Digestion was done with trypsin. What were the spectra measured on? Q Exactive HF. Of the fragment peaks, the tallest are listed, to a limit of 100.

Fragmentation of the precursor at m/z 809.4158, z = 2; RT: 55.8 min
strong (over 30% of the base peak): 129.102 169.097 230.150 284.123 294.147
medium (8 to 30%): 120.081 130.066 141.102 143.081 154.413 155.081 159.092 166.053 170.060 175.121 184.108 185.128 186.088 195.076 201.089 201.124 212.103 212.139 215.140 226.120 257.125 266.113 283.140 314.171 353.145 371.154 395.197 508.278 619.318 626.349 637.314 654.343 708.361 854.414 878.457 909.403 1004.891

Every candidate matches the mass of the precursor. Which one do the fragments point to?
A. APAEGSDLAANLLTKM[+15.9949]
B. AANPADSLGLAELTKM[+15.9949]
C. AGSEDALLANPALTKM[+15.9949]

B. Matched b and y ions by option: 5 for A, 9 for B and 4 for C.

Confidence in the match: very likely
Fragment assignments:
143.081 → b2
166.053 → y1
230.150 → y2-CH4SO
257.125 → b3
283.140 → int(ANP)
284.123 → int(PAD)
294.147 → y2
314.171 → int(LAE)
371.154 → int(PADS)
395.197 → y3
508.278 → y4
619.318 → y5-H2O
637.314 → y5
708.361 → y6
878.457 → y8